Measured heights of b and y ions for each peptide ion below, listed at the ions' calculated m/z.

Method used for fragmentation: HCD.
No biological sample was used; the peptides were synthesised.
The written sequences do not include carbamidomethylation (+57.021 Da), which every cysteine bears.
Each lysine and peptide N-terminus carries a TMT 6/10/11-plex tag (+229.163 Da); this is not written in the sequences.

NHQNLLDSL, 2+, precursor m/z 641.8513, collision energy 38
110.071 | 0.350 <immonium H>
132.102 | 0.070 <y1>
219.134 | 0.060 <y2>
344.213 | 0.050 <b1>
362.190 | 1.000 <b4^2>
418.732 | 0.270 <b5^2>
475.274 | 0.030 <b6^2>
481.272 | 0.180 <b2>
532.788 | 0.050 <b7^2>
609.331 | 0.070 <b3>
723.374 | 0.090 <b4>
836.458 | 0.030 <b5>
949.542 | 0.030 <b6>

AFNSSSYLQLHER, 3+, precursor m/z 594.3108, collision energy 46
175.119 | 1.000 <y1>
301.207 | 0.730 <b1>
304.162 | 0.130 <y2>
441.220 | 0.240 <y3>
448.276 | 0.740 <b2>
554.305 | 0.260 <y4>
562.319 | 0.430 <b3>
649.351 | 0.180 <b4>
682.363 | 0.350 <y5>
736.383 | 0.200 <b5>
795.447 | 0.390 <y6>
823.415 | 0.110 <b6>
958.510 | 0.060 <y7>

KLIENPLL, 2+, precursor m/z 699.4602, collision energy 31
245.186 | 0.020 <y2>
342.239 | 0.130 <y3>
456.282 | 0.020 <y4>
471.823 | 0.190 <b4^2>
528.845 | 1.000 <b5^2>
577.371 | 0.560 <b6^2>
587.428 | 0.050 <b1>
633.913 | 0.640 <b7^2>
813.596 | 0.050 <b3>
942.639 | 0.080 <b4>
1056.682 | 0.240 <b5>

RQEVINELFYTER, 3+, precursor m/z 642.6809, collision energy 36
175.119 | 0.340 <y1>
193.639 | 0.030 <b1^2>
257.669 | 0.030 <b2^2>
304.162 | 0.030 <y2>
322.190 | 0.620 <b3^2>
358.174 | 0.010 <y5^2>
371.724 | 0.280 <b4^2>
386.271 | 0.030 <b1>
405.209 | 0.130 <y3>
428.266 | 0.210 <b5^2>
485.288 | 0.420 <b6^2>
549.809 | 1.000 <b7^2>
568.273 | 0.350 <y4>
606.351 | 0.560 <b8^2>
679.885 | 0.390 <b9^2>
715.341 | 0.680 <y5>
742.441 | 0.140 <b4>
761.417 | 0.080 <b10^2>
811.941 | 0.050 <b11^2>
828.425 | 0.340 <y6>
855.525 | 0.060 <b5>
876.462 | 0.080 <b12^2>
957.468 | 0.170 <y7>
969.568 | 0.070 <b6>
1071.510 | 0.360 <y8>
1098.610 | 0.150 <b7>
1184.595 | 0.100 <y9>
1211.695 | 0.060 <b8>
1283.663 | 0.050 <y10>
1358.763 | 0.030 <b9>
1412.706 | 0.010 <y11>

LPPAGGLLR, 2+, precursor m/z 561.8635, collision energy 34
175.119 | 0.160 <y1>
288.203 | 0.010 <y2>
342.214 | 0.070 <y7^2>
343.254 | 0.830 <b1>
390.740 | 0.260 <y8^2>
440.307 | 0.020 <b2>
515.330 | 0.020 <y5>
586.367 | 0.030 <y6>
608.397 | 0.010 <b4>
665.418 | 0.010 <b5>
683.420 | 0.090 <y7>
722.440 | 0.080 <b6>
780.473 | 1.000 <y8>
835.524 | 0.080 <b7>
948.608 | 0.040 <b8>